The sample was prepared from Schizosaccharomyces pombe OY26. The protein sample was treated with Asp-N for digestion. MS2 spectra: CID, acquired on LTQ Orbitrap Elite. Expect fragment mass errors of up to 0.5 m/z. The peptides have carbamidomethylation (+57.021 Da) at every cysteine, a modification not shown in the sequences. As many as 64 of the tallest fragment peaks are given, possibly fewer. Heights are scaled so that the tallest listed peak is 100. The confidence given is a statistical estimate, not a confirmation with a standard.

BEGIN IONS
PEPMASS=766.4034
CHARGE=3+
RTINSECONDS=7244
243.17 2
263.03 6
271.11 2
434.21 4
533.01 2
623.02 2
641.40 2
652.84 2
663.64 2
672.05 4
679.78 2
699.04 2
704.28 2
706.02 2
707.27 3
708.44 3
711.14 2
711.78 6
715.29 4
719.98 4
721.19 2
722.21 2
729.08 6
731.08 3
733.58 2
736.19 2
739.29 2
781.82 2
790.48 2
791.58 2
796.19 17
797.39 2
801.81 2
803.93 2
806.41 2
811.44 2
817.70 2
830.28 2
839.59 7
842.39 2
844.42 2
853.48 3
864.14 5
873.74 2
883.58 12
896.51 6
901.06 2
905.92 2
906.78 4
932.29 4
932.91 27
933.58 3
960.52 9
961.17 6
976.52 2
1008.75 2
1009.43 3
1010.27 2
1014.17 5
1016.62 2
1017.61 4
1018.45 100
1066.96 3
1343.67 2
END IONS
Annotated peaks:
| m/z | ion |
|---|---|
| 263.03 | y2 +PF |
| 707.27 | y6 |
| 932.91 | y16(2+) |
| 1014.17 | y17(2+) +Y |
| 434.21 | b3 +[Acetyl]-DLY |
| 796.19 | b13(2+) |
| 839.59 | b14(2+) +S |
| 960.52 | b16(2+) +IE |
| 1018.45 | b17(2+) +D |
| 243.17 | a2 |
Shortlist:
1. [Acetyl]-DLYVELSKKYPIVSIEDPF 0.85
Mods: acetylation on the N-terminus; Calculated monoisotopic mass: 2296.1879 Da; Mass error: +0.2 ppm; Explained intensity: 55%; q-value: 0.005; Residues whose order the peaks leave open: D1-L2, V4-V13, I15-E16, P18-F19